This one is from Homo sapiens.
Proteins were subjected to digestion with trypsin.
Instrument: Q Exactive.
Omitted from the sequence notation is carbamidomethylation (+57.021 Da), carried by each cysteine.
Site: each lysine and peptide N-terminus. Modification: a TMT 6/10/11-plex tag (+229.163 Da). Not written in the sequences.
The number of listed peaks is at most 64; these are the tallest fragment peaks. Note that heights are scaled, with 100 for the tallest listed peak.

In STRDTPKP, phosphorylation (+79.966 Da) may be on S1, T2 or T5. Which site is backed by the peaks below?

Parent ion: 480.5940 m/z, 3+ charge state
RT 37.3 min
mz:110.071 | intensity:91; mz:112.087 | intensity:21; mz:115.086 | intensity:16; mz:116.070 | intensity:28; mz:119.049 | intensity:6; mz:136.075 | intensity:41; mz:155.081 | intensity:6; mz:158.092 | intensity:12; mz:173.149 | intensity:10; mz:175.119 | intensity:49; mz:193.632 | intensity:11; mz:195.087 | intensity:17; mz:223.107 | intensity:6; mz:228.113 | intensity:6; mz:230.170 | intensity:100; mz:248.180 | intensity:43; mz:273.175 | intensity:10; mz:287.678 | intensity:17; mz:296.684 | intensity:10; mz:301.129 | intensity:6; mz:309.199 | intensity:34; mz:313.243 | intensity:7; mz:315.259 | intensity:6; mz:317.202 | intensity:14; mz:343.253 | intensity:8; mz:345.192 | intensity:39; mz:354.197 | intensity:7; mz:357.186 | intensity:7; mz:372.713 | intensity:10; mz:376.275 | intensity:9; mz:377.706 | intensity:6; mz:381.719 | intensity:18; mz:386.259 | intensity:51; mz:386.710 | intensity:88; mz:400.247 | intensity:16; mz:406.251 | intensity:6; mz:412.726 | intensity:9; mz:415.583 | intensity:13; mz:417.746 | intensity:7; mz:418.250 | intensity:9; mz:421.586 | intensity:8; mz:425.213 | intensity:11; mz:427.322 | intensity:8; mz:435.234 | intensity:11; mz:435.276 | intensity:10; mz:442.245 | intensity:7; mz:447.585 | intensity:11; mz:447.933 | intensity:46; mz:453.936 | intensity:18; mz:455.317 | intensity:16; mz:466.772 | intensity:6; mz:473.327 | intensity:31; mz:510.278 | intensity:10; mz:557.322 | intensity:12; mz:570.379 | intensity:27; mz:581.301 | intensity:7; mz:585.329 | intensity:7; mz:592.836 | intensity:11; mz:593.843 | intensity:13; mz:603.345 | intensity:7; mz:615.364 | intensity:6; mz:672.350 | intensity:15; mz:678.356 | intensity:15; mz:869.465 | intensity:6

b3++ at 287.678, b4++ at 345.192 and b2 at 418.250: consistent with T5, not with T2. ion(s): b3++ at 287.678, b1 at 317.202 and b4++ at 345.192 | fits: T5 | does not fit: S1. So it is T5: STRDT[Phospho]PKP.

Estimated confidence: near certain
Annotation:
112.087	R-NH3 immonium
116.070	y1
230.170	whole tag
287.678	b3++
317.202	b1
345.192	b4++
386.710	b5-H3PO4++
418.250	b2
435.234	b6-H3PO4++
447.933	precursor-H3PO4+++
455.317	y2-H2O
473.327	y2
557.322	b3-NH3
570.379	y3
672.350	b4-NH3
869.465	b6-H3PO4